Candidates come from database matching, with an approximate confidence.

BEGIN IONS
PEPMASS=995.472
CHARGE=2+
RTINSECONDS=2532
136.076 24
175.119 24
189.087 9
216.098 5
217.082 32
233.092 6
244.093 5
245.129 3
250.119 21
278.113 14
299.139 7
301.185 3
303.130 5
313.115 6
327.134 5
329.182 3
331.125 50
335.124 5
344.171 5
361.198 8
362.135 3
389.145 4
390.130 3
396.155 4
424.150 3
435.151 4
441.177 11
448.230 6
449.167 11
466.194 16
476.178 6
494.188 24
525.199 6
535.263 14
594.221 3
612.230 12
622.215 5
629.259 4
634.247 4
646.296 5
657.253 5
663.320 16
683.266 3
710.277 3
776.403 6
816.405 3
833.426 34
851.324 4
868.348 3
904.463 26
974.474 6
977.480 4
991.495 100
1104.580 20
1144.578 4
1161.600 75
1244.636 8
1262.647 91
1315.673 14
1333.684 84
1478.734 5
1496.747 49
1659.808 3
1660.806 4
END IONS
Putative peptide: SENYYATGLSAGIQSSWR (0.50) or SENYYATGISAGIQSSWR (0.50)
The I/L forms fit the peaks equally well.
Observed mass: 1988.929 Da
Identified fragments, assuming the first:
y1	175.119
y2	361.198
y3	448.230
y4	535.263
y5	663.320
y6	776.403
y7	833.426
y8	904.463
y9	991.495
y10	1104.580
y11	1161.600
y12	1262.647
y13	1333.684
y14	1496.747
y15	1659.808
b2	217.082
b3	331.125
b4	494.188
b5	657.253
y2-17	344.171
y5-17	646.296
y7-17	816.405
y9-17	974.474
y11-17	1144.578
y12-18	1244.636
y13-18	1315.673
y14-18	1478.734
b3-18	313.115
b4-18	476.178
b6-18	710.277
b8-18	868.348
a2	189.087
a3	303.130
a4	466.194
a5	629.259
internal QS	216.098
internal EN	244.093
internal NY-28	250.119
internal NY	278.113
internal YY-28	299.139
internal YY	327.134
internal IQS	329.182
internal NYY	441.177
imm. Y	136.076
y15+i	1660.806

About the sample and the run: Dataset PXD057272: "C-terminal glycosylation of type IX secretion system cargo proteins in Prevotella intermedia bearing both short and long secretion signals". The sample was sourced from Prevotella intermedia ATCC 25611 = DSM 20706. Experimental condition: strain: ATCC 25611; medium: brain-heart infusion and tryptic soy broth with hemin, vitamin K and cysteine; time: 24 h growth. Enzyme used for proteolysis: trypsin. Instrument | Orbitrap Fusion Lumos.